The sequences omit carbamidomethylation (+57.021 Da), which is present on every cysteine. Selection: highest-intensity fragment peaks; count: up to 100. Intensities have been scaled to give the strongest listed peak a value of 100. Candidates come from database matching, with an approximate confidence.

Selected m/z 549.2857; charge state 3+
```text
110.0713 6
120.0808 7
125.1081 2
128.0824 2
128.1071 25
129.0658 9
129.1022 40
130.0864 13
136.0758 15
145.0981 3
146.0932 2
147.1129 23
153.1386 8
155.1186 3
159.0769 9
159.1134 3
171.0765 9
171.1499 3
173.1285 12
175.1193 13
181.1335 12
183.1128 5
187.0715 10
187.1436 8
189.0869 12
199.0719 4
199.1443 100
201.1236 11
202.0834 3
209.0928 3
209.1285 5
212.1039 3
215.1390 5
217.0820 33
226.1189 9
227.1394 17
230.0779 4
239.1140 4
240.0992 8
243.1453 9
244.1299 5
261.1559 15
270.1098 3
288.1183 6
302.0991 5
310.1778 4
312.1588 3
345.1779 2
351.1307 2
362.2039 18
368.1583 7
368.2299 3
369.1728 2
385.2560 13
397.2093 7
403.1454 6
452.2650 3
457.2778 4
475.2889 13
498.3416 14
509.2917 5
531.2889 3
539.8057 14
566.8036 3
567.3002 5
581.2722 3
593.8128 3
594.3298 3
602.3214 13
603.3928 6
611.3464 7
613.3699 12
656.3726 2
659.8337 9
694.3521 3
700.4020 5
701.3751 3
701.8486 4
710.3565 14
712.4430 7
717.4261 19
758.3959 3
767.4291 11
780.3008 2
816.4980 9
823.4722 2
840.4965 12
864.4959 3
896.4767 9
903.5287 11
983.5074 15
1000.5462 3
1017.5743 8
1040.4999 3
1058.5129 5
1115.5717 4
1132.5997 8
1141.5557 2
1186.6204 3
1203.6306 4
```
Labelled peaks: y1 (147.1129) | y2 (261.1559) | y3 (362.2039) | y4 (475.2889) | y6 (717.4261) | y7 (816.4980) | y8 (903.5287) | y8²⁺ (452.2650) | y9 (1017.5743) | y9²⁺ (509.2917) | y10 (1132.5997) | y10²⁺ (566.8036) | y11 (1203.6306) | y11²⁺ (602.3214) | y12²⁺ (659.8337) | y13²⁺ (710.3565) | b2 (227.1394) | y1-H2O (129.1022) | y1-NH3 (130.0864) | y2-H2O (243.1453) | y2-NH3 (244.1299) | y3-NH3 (345.1779) | y4-H2O (457.2778) | y6-NH3 (700.4020) | y9-NH3 (1000.5462) | y10-NH3 (1115.5717) | y11-NH3 (1186.6204) | y11-NH3²⁺ (593.8128) | y13-NH3²⁺ (701.8486) | y14-NH3²⁺ (758.3959) | b2-H2O (209.1285) | b3-H2O (310.1778) | a2 (199.1443) | int. DA-CO (159.0769) | int. DA (187.0715) | int. LT-CO (187.1436) | int. TD-CO (189.0869) | int. TD-H2O (199.0719) | int. NS (202.0834) | int. LT (215.1390) | int. TD (217.0820) | int. DN (230.0779) | int. TDA-H2O (270.1098) | int. TDA (288.1183) | int. DAD (302.0991) | int. TDAD (403.1454) | y10²⁺ isotope (567.3002)
Ranked matches:
1. [+42.0106]-ALTDADNSVNKLTNK	80%
2. something else	20%
Measured neutral mass: 1644.835 Da

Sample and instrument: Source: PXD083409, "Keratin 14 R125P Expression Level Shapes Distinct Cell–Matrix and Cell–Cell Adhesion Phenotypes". Organism: Homo sapiens. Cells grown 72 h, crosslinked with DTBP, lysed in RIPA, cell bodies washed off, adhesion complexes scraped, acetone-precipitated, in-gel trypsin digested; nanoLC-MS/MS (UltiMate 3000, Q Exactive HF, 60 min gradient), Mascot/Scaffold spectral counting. Experimental condition: material: integrin adhesion complexes from keratinocytes; time: 72 h culture; extract: DTBP-crosslinked integrin adhesion complex isolation, in-gel trypsin digestion. The protein sample was treated with trypsin for digestion. What were the spectra measured on? Q Exactive HF.